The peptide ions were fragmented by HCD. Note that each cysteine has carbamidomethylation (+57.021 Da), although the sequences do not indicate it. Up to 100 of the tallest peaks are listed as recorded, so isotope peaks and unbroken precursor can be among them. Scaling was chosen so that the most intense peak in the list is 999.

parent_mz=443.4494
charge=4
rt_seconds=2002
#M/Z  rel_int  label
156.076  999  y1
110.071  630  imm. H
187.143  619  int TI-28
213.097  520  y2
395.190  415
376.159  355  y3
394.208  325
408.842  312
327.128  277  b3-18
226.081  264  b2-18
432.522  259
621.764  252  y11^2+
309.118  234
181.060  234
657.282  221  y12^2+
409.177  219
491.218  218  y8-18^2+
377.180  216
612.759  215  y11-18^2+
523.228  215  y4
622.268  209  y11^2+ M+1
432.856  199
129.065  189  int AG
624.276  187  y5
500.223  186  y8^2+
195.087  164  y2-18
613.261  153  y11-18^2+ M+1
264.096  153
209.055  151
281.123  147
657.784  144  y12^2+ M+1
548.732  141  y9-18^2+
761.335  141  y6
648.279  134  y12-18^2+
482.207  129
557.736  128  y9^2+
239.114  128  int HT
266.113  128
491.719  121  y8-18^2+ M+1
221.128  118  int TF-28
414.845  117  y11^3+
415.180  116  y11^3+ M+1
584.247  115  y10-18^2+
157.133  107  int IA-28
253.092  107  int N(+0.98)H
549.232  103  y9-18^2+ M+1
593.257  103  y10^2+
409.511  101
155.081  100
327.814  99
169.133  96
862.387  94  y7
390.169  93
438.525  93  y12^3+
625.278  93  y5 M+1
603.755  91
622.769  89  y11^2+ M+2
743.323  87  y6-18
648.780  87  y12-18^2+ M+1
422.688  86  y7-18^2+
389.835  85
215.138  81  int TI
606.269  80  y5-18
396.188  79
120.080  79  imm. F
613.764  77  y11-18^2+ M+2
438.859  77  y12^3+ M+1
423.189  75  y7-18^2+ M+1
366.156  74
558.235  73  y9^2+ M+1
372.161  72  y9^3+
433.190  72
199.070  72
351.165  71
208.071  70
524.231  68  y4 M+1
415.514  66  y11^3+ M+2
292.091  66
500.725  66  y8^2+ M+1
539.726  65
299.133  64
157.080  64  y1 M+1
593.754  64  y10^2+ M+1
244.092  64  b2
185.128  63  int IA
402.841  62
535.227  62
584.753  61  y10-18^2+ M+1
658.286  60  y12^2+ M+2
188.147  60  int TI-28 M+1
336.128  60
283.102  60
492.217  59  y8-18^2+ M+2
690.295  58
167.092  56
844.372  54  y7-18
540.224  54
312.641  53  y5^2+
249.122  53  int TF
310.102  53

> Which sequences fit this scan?
- ENTIAGAN(+0.98)HTHTFYGH - 0.99

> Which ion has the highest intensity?
That's y1 at m/z 156.076, in other words the last residue (H), charge 1+.